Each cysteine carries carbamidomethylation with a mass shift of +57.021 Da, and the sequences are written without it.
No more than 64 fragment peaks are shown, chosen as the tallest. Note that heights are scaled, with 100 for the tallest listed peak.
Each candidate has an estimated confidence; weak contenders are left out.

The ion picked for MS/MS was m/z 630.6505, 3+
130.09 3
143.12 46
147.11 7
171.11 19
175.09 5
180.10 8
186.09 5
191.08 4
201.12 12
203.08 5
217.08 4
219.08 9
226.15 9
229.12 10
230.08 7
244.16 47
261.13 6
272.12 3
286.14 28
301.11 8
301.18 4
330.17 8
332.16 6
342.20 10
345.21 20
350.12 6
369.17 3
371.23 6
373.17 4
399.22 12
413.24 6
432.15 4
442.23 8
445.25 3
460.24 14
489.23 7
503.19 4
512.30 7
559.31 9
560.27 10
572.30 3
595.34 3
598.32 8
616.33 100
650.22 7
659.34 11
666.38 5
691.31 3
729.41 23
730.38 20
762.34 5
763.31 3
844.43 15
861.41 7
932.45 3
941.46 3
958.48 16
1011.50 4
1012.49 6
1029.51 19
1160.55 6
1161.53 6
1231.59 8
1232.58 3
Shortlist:
1) AVDLLM[+15.9949]AMANDLGVDTPK, probability 99%
Theoretical neutral mass: 1888.9274 Da | Precursor mass error: +1.2 ppm | Cleavages seen: 16 of 17 | Source protein: Carbon monoxide dehydrogenase/acetyl-CoA synthase subunit beta (P27989) | Location: 556-573 | Taxon: Moorella thermoacetica | Precursor neutral mass: 1888.930 Da | Residues the ladder does not order: A1-V2
Ions assigned: y1-NH3 = 130.09 | a2 = 143.12 | y1 = 147.11 | b2 = 171.11 | internal AM-CO = 175.09 | internal AN = 186.09 | internal M[+15.9949]A-CO = 191.08 | internal DL-CO = 201.12 | internal AM = 203.08 | internal DT = 217.08 | internal M[+15.9949]A = 219.08 | y2-H2O = 226.15 | internal DL = 229.12 | internal ND = 230.08 | y2 = 244.16 | internal LM[+15.9949] = 261.13 | internal GVD = 272.12 | b3 = 286.14 | internal AND = 301.11 | internal LM[+15.9949]A = 332.16 | internal DLL = 342.20 | y3 = 345.21 | internal M[+15.9949]AM = 350.12 | a4 = 371.23 | internal GVDT = 373.17 | b4 = 399.22 | internal MAND = 432.15 | y4-H2O = 442.23 | internal LLM[+15.9949]A = 445.25 | y4 = 460.24 | internal DLLM[+15.9949] = 489.23 | b5 = 512.30 | y5 = 559.31 | b6-CH4SO = 595.34 | y6-H2O = 598.32 | y6 = 616.33 | b6 = 659.34 | b7-CH4SO = 666.38 | y7 = 729.41 | b7 = 730.38 | y8 = 844.43 | b8 = 861.41 | b9 = 932.45 | y9-NH3 = 941.46 | y9 = 958.48 | y10-H2O = 1011.50 | y10-NH3 = 1012.49 | y10 = 1029.51 | y11 = 1160.55 | y12 = 1231.59

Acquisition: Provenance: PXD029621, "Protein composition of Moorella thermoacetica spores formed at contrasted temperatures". The sample is from Moorella thermoacetica ATCC 39073. Proteins were digested with trypsin. Data were collected with HCD fragmentation on Exactive Plus.